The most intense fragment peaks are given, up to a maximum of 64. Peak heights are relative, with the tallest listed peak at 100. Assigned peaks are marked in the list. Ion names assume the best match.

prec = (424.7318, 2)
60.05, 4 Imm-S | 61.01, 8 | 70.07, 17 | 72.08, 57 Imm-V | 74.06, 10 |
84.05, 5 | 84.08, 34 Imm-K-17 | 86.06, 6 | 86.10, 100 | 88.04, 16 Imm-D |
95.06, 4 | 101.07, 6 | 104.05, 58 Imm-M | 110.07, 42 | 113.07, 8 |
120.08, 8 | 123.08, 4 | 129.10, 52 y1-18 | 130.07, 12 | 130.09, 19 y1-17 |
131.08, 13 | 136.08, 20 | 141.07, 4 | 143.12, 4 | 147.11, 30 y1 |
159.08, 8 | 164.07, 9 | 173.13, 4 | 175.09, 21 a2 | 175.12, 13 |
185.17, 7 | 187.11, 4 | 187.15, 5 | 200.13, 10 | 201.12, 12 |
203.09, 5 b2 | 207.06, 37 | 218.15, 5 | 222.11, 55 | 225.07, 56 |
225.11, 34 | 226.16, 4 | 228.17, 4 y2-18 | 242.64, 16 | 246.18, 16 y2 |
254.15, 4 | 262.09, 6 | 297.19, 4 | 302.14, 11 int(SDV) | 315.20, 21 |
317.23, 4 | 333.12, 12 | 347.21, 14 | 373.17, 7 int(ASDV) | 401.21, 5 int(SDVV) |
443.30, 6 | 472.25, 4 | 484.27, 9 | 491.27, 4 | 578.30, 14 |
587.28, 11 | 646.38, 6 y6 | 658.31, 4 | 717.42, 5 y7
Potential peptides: {"MASDVVVK": "95%"}
Modifications: none
Precursor error: +2.0 ppm
Matched intensity: 35%
Bonds covered: 4 of 7
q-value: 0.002
Neutral mass: 847.449 Da
Order not shown by the fragments: S3-V6
Probably mixed in: SRVEDAMHATR/3 at m/z 424.88, with y1 at 175.12 | y3 at 347.21 | y4 at 484.27 | b5 at 587.28 | b6 at 658.31

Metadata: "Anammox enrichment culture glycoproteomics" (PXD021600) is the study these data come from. The study covers Candidatus Kuenenia stuttgartensis and Candidatus Brocadia sapporoensis. Bead-beating lysis, TCA precipitation, reduction/alkylation, trypsin digestion, HLB desalting, optional ZIC glycopeptide enrichment or in-gel digestion; nanoLC C18 on Q Exactive Plus, DDA top10 (MS2 17K or 140K resolution). The sample: material: enrichment culture biomass. Digest: trypsin. Fragmentation technique: HCD.